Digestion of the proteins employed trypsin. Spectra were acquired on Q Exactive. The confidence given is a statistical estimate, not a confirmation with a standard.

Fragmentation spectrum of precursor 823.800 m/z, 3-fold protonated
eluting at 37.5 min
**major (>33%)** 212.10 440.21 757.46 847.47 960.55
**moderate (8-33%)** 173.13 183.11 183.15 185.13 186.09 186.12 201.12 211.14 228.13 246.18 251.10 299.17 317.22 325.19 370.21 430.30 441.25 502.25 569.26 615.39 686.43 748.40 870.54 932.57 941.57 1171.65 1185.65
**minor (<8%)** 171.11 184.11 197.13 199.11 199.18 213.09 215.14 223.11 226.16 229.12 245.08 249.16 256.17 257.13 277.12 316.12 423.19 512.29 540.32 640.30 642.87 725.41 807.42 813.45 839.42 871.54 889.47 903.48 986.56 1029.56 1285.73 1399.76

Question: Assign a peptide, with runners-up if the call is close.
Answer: SYVRLEVLPNLDEALAAGQLAVK
Probability: 0.99

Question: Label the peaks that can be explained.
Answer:
960.55  b(8)
440.21  PNLD internal
757.46  y(8)
847.47  b(7)
212.10  PN internal
686.43  y(7)
615.39  y(6)
228.13  NL internal
325.19  LPN internal
870.54  y(9)
932.57  a(8)
748.40  b(6)
1171.65  b(10)
299.17  GQL internal
183.15  LP-CO internal
430.30  y(4)
317.22  y(3)
569.26  PNLDE internal
186.09  GQ internal
201.12  EV-CO internal
246.18  y(2)
211.14  LP internal
370.21  AGQL internal
185.13  AL internal
251.10  b(2)
1185.65  y(12)
1399.76  b(12)
257.13  AGQ internal
223.11  a(2)
640.30  PNLDEA internal
184.11  PN-CO internal
229.12  EV internal
245.08  DE internal
256.17  ALA internal
171.11  AV internal
642.87  b(11)²⁺
316.12  DEA internal